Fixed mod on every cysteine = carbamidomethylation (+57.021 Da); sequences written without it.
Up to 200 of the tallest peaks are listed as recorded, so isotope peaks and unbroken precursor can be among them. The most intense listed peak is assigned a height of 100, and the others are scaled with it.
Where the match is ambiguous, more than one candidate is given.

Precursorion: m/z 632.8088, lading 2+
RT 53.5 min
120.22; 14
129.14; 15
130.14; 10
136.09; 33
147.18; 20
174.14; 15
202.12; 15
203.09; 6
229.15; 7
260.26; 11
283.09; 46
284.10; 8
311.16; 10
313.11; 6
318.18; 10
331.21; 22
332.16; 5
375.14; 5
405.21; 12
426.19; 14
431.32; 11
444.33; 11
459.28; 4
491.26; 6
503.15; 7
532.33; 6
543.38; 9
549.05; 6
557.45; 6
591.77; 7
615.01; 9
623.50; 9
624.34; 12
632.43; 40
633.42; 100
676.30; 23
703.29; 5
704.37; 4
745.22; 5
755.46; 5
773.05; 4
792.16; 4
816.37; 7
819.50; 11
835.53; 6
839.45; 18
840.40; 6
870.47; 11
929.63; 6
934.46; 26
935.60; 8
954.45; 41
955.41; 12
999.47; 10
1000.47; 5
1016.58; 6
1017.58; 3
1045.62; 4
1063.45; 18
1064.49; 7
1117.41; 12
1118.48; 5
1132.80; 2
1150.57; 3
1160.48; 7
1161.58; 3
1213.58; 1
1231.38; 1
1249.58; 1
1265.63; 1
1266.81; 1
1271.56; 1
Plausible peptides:
1) NSEDEM[+15.9949]VLALK (99%)
Formula: C52H89N13O21S
Calculated monoisotopic mass: 1263.6017 Da
Error: +1.1 ppm
Protein match: Vitellogenin 3, phosvitinless isoform X1 (vtg3, A0AC58GPD5)
Location: 484-494
Order not shown by the fragments: E3-D4, E5-M6, L8-A9
Identified fragments:
129.14	y1-H2O
147.18	y1
174.14	a2
202.12	b2
260.26	y2
313.11	b3-H2O
331.21	b3 or y3
444.33	y4
532.33	y9^2
543.38	y5
819.50	y7
934.46	b8 or y8
1063.45	y9
1064.49	y9 isotope
1150.57	y10

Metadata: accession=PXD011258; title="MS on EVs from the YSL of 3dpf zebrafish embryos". The biological material was derived from Danio rerio. The study characterises extracellular vesicles (exosomes) in zebrafish using CD63-pHluorin as a marker. EVs from cultured zebrafish fibroblasts were profiled first. Then EVs from dissociated 3 dpf embryos expressing CD63-pHluorin in the yolk syncytial layer were enriched by GFP-trap and compared with a background pull-down from non-expressing control embryos. Embryos dissociated with collagenase I; exosomes isolated from supernatant by ultracentrifugation; GFP-trap enrichment; nanoLC C18 100 min gradient on Orbitrap Fusion, HCD with ion trap MS2. Recorded for this sample: material: extracellular vesicles. Digestion: trypsin. The instrument was LTQ Orbitrap, and the fragmentation method was HCD. Fragment masses are of low resolution, good to about 0.5 m/z.